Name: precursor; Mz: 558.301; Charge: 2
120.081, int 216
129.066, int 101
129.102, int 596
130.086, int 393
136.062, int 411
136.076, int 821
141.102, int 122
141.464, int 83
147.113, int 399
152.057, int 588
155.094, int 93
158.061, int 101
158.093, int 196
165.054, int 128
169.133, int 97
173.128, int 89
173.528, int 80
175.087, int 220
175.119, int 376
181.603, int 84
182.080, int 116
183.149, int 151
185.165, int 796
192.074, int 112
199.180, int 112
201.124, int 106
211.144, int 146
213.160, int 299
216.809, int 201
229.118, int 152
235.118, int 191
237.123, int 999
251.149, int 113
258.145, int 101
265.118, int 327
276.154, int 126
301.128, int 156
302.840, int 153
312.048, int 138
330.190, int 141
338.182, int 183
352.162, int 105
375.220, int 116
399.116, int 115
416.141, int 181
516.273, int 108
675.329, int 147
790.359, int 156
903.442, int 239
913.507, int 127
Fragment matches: a2 at 185.17; y1-H2O at 129.10; y1 at 147.11; y1-NH3 at 130.09; b2 at 213.16; y8 at 903.44; internal DNGE at 416.14; y7 at 790.36; y6 at 675.33; y2 at 276.15; y3 at 375.22; y2-H2O at 258.15
Sequence: VLIDNGEVEK, probability 0.99
PTMs: none; Calculated monoisotopic mass: 1114.5870 Da; Explained intensity: 31%; Bond coverage: 6 of 9; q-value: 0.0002; Taxon: Proteus mirabilis; Observed mass: 1114.587 Da; Order taken from the database: V1-L2, N5-E7

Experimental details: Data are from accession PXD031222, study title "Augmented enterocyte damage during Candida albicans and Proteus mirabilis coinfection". The study's record names Candida albicans and Proteus mirabilis HI4320. Sample conditions: strain: HI4320; medium: KBM cell culture medium; treatment: none (unconditioned medium); time: 5 h. The proteins were cleaved with trypsin. Measurements were performed with Q Exactive HF as the instrument.